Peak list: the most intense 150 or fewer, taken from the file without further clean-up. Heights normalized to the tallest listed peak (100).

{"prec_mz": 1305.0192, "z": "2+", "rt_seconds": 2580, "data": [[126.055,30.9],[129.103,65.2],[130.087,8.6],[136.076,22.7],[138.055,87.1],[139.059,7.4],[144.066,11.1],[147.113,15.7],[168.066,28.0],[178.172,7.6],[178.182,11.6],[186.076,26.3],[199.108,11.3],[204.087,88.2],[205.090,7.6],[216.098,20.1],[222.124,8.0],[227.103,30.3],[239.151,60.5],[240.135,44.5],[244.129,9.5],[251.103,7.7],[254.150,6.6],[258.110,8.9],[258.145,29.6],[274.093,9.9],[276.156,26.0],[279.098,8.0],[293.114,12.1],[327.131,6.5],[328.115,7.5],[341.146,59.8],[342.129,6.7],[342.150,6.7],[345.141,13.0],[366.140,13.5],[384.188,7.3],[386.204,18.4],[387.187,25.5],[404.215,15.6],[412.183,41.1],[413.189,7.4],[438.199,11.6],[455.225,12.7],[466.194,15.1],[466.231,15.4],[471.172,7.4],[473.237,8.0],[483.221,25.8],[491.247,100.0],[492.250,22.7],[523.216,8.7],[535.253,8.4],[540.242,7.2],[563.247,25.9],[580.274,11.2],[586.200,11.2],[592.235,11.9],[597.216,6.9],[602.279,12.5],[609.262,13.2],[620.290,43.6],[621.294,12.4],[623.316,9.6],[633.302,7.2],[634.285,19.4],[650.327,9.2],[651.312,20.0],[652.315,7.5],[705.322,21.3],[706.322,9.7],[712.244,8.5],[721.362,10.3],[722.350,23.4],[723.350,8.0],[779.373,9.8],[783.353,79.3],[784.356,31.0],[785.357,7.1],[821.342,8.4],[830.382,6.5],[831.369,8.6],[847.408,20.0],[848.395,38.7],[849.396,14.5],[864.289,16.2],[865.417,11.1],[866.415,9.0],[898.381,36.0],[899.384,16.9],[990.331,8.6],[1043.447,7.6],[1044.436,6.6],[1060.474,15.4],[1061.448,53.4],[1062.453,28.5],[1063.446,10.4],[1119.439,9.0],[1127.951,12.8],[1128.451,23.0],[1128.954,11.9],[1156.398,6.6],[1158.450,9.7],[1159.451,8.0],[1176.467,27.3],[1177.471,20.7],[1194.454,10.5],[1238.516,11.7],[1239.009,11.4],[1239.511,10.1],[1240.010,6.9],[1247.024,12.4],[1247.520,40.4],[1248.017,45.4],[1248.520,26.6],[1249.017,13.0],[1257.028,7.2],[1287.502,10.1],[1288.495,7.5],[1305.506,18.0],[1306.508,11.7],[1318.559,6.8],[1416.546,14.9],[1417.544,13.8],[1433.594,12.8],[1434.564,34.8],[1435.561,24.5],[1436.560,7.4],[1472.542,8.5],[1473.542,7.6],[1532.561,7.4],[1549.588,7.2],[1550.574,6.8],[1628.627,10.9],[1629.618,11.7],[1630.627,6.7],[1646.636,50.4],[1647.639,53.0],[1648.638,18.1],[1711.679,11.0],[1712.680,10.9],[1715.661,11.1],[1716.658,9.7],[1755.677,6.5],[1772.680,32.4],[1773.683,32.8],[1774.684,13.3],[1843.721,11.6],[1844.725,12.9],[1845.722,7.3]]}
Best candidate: QKPENAAGS[+79.9663]PDEEDYDYESQEK
Probability correct: 99%
Modifications: phosphorylation on S9 | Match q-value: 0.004 | Taxon: Mus musculus | Neutral mass: 2608.024 Da | Peptide ends: one end was not made by the enzyme | Stretches of unproven order: Q1-S9
Fragment matches: 491.25 y4, 783.35 y6, 129.10 y1-H2O, 239.15 b2-H2O, 341.15 int PEN, 1061.45 y8, 1647.64 y13 M+1, 1646.64 y13, 240.14 b2-NH3, 620.29 y5, 412.18 int PENA, 898.38 y7, 1434.56 y11, 1773.68 y15-H3PO4 M+1, 1772.68 y15-H3PO4, 784.36 y6 M+1, 227.10 int PE, 258.15 y2-H2O, 1062.45 y8 M+1, 1176.47 y9, 276.16 y2, 483.22 int PENAA, 387.19 y3-NH3, 1435.56 y11 M+1, 722.35 b7-NH3, 1128.45 y20-H3PO4++ M+1, 136.08 Y immonium, 492.25 y4 M+1, 1177.47 y9 M+1, 216.10 int SQ, 651.31 b6-NH3, 386.20 y3-H2O, 1648.64 y13 M+2, 899.38 y7 M+1, 147.11 y1, 404.22 y3, 466.23 b4-NH3, 1416.55 b13-NH3, 1417.54 b13-NH3 M+1, 1774.68 y15-H3PO4 M+2, 345.14 int ESQ, 1844.73 y16-H3PO4 M+1, 1127.95 y20-H3PO4++, 602.28 y5-H2O, 621.29 y5 M+1, 293.11 int YE, 1128.95 y20-H3PO4++ M+2, 1629.62 y13-H2O M+1, 1843.72 y16-H3PO4, 199.11 int PE-CO, 580.27 b5-NH3, 586.20 int PDEED, 1715.66 y14-H3PO4, 865.42 b9-H3PO4, 1628.63 y13-H2O, 721.36 b7-H2O, 1287.50 b12-NH3, 779.37 b8-NH3, 1716.66 y14-H3PO4 M+1, 1158.45 b11-NH3, 650.33 b6-H2O, 866.42 b9-H3PO4 M+1, 258.11 int QE, 130.09 y1-NH3, 723.35 b7-NH3 M+1, 473.24 y4-H2O, 279.10 int DY, 1159.45 b11-NH3 M+1, 251.10 int DY-CO, 652.32 b6-NH3 M+1, 1288.50 b12-NH3 M+1, 1532.56 y12-NH3, 471.17 int PDEE, 1436.56 y11 M+2, 413.19 int PENA M+1, 1845.72 y16-H3PO4 M+2, 540.24 int PENAAG, 1549.59 y12, 785.36 y6 M+2, 342.15 int PEN M+1, 1630.63 y13-H2O M+2, 342.13 int PDE, 327.13 int ESQ-H2O

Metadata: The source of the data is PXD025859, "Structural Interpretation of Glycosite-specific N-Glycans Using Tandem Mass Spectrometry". Experimental condition: organism: Mus musculus; material: brain; treatment: untreated; extract: MAX glycopeptide enrichment. Protein digestion was performed with trypsin. Fragmentation: HCD; instrument: Orbitrap Fusion Lumos.